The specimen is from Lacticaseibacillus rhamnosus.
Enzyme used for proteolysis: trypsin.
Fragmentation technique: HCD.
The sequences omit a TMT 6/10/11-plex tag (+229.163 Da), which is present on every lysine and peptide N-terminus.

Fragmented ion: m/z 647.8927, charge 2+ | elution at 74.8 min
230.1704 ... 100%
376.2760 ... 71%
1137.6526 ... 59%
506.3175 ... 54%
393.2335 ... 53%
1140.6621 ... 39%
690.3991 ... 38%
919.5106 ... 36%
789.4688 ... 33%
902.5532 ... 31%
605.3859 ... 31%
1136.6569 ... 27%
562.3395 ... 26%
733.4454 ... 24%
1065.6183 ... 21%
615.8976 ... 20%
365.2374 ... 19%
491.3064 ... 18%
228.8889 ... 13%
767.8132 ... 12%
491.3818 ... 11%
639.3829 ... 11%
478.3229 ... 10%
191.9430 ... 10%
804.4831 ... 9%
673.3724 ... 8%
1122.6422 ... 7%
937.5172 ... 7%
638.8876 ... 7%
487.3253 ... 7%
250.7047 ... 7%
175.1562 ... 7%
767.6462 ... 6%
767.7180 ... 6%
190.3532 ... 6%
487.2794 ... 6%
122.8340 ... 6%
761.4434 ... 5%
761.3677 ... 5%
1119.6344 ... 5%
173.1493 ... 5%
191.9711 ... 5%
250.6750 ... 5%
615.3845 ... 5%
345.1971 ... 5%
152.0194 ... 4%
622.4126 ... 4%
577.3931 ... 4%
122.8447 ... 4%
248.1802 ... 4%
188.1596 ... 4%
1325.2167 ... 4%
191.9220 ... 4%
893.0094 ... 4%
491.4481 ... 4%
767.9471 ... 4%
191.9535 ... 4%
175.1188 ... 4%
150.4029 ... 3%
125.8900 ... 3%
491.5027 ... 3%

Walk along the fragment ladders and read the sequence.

A neutral mass of 1293.771 Da follows from the precursor at m/z 647.8927 with charge 2+.

Beginning at water plus a proton (19.018), read the y ions from the C-terminus:
y1 376.2760: +357.2582 = K(+229.16)
y2 491.3064: +115.0304 = D
y3 562.3395: +71.0331 = A
y4 690.3991: +128.0596 = Q
y5 789.4688: +99.0697 = V
y6 902.5532: +113.0844 = L/I
Last y -> MH+ (whole peptide): 392.22 = Y with the terminal +229.16

The b ladder begins at 1.007 (a proton) and is read from the N-terminus:
b1 393.2335: +392.2262 = Y with the terminal +229.16
b2 506.3175: +113.0840 = L/I
b3 605.3859: +99.0684 = V
b4 733.4454: +128.0595 = Q
b5 804.4831: +71.0377 = A
b6 919.5106: +115.0275 = D
What remains between the final b ion and the whole peptide (MH+, less water)? 357.26 = K(+229.16)

Sequence matched: YLVQADK (theoretical mass 1293.770 Da). The masses do not tell L from I, so that choice is not read from the ladders.

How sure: 99%
Explained peaks: y(1) 376.2760, y(2) 491.3064, y(3) 562.3395, y(4) 690.3991, y(5) 789.4688, y(6) 902.5532, b(1) 393.2335, b(2) 506.3175, b(3) 605.3859, b(4) 733.4454, b(5) 804.4831, b(6) 919.5106, y(4)-NH3 673.3724, a(1) 365.2374, a(2) 478.3229, a(3) 577.3931, parent-H2O 2+ 638.8876, parent-NH3 2+ 639.3829, tag ion 230.1704